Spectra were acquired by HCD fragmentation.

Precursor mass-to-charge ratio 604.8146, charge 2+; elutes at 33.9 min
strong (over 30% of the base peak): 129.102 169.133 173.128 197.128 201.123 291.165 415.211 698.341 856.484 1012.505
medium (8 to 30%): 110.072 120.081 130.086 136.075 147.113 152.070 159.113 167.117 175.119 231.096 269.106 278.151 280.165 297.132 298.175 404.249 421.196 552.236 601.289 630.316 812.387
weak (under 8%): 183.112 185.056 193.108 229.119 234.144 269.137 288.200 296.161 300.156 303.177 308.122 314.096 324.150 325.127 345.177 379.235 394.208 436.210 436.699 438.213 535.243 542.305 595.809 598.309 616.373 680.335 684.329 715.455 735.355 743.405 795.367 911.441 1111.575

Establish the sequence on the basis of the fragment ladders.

Precursor m/z 604.8146 at 2+ works out to 1207.615 Da neutral mass.

Take water plus a proton (19.018) as the start and read the y series from the C-terminus:
y1 147.113: +128.095 = K
y2 278.151: +131.038 = M
y3 415.211: +137.060 = H
y4 601.289: +186.078 = W
y5 698.341: +97.052 = P
y6 812.387: +114.046 = N
y7 911.441: +99.054 = V
y8 1012.505: +101.064 = T
y9 1111.575: +99.070 = V
Difference between MH+ and the last y ion: 97.05 = P

The b ions, taken from the N-terminus, build up from a proton (1.007):
b2 197.128: +196.121 = a mass that would fit P + V
b3 298.175: +101.047 = T

Calculated mass 1207.617 Da; matched peptide PVTVNPWHMK.

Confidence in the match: 99%
Matched peaks: 147.113: y1; 278.151: y2; 415.211: y3; 601.289: y4; 698.341: y5; 812.387: y6; 911.441: y7; 1012.505: y8; 1111.575: y9; 197.128: b2; 298.175: b3; 129.102: y1-H2O; 130.086: y1-NH3; 795.367: y6-NH3; 280.165: b3-H2O; 379.235: b4-H2O; 169.133: a2; 595.809: precursor-H2O++; 173.128: int VT-CO; 183.112: int VT-H2O; 201.123: int VT; 269.106: int HM; 421.196: int PWH; 535.243: int NPWH; 552.236: int PWHM; 110.072: H immonium